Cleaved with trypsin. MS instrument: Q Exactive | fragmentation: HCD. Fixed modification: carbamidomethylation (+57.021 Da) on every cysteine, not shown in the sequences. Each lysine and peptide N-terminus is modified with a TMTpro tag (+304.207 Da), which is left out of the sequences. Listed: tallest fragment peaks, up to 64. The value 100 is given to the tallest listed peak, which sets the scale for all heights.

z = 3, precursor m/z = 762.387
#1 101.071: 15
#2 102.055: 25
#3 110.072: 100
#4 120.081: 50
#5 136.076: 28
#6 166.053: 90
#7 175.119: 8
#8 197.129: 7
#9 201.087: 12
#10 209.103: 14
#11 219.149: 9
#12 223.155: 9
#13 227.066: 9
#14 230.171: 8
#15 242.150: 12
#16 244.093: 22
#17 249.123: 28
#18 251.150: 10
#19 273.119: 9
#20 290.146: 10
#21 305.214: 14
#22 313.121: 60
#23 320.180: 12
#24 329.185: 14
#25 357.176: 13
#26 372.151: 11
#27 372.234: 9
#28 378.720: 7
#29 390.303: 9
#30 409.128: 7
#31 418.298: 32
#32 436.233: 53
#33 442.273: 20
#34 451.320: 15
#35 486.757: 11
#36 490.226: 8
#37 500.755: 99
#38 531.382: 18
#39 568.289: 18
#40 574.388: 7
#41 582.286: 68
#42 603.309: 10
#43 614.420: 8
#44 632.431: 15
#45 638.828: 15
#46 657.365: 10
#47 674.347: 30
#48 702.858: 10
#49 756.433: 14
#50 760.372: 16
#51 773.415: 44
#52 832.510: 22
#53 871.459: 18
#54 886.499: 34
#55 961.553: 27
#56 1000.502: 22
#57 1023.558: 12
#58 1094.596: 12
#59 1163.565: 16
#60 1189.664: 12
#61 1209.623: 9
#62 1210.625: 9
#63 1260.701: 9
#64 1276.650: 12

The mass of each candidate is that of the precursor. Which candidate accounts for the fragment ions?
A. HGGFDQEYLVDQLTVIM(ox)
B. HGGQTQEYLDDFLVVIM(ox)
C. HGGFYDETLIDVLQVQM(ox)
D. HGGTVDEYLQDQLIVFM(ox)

Answer: D
Matched b and y ions stand at 3 for A, 3 for B, 2 for C and 17 for D.

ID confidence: 99%
Peak assignments: 101.07 -> Q immonium | 102.06 -> E immonium | 110.07 -> H immonium | 120.08 -> F immonium | 136.08 -> Y immonium | 166.05 -> y1 | 242.15 -> int LQ | 244.09 -> int QD | 249.12 -> y2-CH4SO | 305.21 -> whole tag | 313.12 -> y2 | 320.18 -> b4-H2O^2+ | 329.19 -> b4^2+ | 357.18 -> int LQD | 372.15 -> int QDQ | 378.72 -> b5^2+ | 436.23 -> b6^2+ | 442.27 -> b1 | 500.76 -> b7^2+ | 582.29 -> b8^2+ | 638.83 -> b9^2+ | 657.37 -> b4 | 702.86 -> b10^2+ | 756.43 -> b5 | 760.37 -> b11^2+ | 871.46 -> b6 | 1000.50 -> b7 | 1163.57 -> b8 | 1276.65 -> b9